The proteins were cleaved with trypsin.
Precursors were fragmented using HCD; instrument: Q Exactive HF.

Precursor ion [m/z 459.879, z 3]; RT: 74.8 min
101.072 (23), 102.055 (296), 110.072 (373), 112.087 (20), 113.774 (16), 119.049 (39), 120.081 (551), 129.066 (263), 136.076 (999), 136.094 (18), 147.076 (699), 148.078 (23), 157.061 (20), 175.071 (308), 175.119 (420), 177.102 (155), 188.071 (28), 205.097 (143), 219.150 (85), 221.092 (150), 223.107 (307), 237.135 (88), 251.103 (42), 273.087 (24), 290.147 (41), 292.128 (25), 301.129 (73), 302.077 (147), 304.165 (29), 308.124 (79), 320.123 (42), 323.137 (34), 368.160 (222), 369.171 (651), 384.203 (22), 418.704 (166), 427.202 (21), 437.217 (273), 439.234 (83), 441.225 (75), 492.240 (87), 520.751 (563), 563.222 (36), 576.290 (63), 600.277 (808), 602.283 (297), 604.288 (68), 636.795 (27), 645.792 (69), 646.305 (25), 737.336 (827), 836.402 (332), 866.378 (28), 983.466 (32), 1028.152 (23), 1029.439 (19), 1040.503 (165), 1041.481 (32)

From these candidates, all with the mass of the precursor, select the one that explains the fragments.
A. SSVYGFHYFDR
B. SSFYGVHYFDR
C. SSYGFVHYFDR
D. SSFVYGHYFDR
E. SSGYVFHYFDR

Answer C: SSYGFVHYFDR. In terms of matched b and y ions, the counts are 9 for A, 11 for B, 14 for C, 9 for D and 11 for E.

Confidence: confident
Peak assignments: y1 (175.119) | y2 (290.147) | y3 (437.217) | y4 (600.277) | y5 (737.336) | y5++ (369.171) | y6 (836.402) | y6++ (418.704) | y7 (983.466) | y7++ (492.240) | y8 (1040.503) | y8++ (520.751) | y9++ (602.283) | b2 (175.071) | y4-NH3++ (292.128) | y10-H2O++ (636.795) | b2-H2O (157.061) | b3-H2O (320.123) | a2 (147.076) | internal GF-CO (177.102) | internal GF (205.097) | internal YG (221.092) | internal SY-CO (223.107) | internal VH (237.135) | internal SY (251.103) | internal HY (301.129) | internal GFV (304.165) | internal SYG (308.124) | internal YGF (368.160) | internal FVH (384.203) | internal GFVH (441.225) | internal HYFD (563.222) | immonium H (110.072) | immonium R-NH3 (112.087) | immonium F (120.081) | immonium Y (136.076) | a2 isotope (148.078)